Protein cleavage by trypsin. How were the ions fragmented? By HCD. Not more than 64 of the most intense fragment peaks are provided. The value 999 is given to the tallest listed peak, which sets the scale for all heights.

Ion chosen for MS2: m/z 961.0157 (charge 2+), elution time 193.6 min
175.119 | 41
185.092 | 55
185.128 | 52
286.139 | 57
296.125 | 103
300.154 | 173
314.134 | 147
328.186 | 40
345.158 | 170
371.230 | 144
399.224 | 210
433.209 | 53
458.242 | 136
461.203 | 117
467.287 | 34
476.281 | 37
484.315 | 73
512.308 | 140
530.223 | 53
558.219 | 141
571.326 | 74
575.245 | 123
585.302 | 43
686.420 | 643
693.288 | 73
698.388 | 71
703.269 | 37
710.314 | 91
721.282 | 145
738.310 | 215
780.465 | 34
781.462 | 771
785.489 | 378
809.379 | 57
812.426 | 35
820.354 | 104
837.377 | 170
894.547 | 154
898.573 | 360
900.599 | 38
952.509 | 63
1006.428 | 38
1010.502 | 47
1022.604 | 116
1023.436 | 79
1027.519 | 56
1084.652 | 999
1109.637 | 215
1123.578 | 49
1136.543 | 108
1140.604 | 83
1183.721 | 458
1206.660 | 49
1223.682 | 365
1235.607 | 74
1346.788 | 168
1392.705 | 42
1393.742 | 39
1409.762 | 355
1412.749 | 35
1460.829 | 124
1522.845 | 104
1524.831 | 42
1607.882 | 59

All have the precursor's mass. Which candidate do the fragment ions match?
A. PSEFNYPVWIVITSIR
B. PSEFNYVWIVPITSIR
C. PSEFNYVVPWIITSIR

Choose B, PSEFNYVWIVPITSIR. In terms of matched b and y ions, the counts are 11 for A, 18 for B and 13 for C.

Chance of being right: 0.99
Matched peaks:
175.119  y1
476.281  y4
686.420  y6
785.489  y7
898.573  y8
1084.652  y9
1183.721  y10
1346.788  y11
1460.829  y12
1607.882  y13
185.092  b2
314.134  b3
461.203  b4
575.245  b5
738.310  b6
837.377  b7
1136.543  b9
1235.607  b10
296.125  b3-H2O
558.219  b5-NH3
721.282  b6-NH3
820.354  b7-NH3
1006.428  b8-NH3
286.139  a3
433.209  a4
710.314  a6
809.379  a7
952.509  prec-NH3++
399.224  PITS internal
512.308  PITSI internal